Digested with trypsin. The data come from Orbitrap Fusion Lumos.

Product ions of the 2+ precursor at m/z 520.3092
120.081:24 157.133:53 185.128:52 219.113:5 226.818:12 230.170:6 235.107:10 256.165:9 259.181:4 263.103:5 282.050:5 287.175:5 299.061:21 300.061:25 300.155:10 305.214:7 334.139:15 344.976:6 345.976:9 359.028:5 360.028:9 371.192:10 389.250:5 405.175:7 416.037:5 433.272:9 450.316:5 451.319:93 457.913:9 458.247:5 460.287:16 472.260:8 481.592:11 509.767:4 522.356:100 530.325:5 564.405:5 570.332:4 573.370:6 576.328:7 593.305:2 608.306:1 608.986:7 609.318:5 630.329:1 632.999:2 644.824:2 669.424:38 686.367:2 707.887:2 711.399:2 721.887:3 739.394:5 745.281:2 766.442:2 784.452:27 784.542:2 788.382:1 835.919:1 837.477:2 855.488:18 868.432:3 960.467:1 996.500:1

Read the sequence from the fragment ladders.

The neutral mass of the precursor (m/z 520.3092, 2+) is 1038.604 Da.

Reading from the C-terminal end, the y series starts at water plus a proton (19.018):
y1 451.319: +432.301 = K(+304.21)
y2 522.356: +71.037 = A
y3 669.424: +147.068 = F
y4 784.452: +115.028 = D
y5 855.488: +71.036 = A
The gap from the last y ion to the whole peptide (MH+) is 184.12, which corresponds to possibly A + L/I (order not shown)

With a proton (1.007) as the starting point, the b ladder from the N-terminus reads:
b2 185.128: +184.121 = possibly A + L/I (order not shown)
b3 256.165: +71.037 = A
b4 371.192: +115.027 = D
Remainder from the last b ion to MH+ minus water: 650.41 = an unread stretch

What the steps support is [gap 184.121]ADFAK(+304.21); they leave the rest open.

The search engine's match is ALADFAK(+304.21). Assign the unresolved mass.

Gap 184.121 -> AL (184.121)
The whole peptide comes to 1038.603 Da, against 1038.604 measured.

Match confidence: near certain, 98%
Peak annotations:
y2: 522.356
y1: 451.319
a2: 157.133
b2: 185.128
y3: 669.424
y4: 784.452
imm F: 120.081
y5: 855.488
internal ADF: 334.139
internal DF-CO: 235.107
internal LAD: 300.155
b4: 371.192
b3: 256.165
whole tag: 305.214
internal ADFA: 405.175
internal DF: 263.103
internal FA: 219.113
y4-H2O: 766.442
y5-H2O: 837.477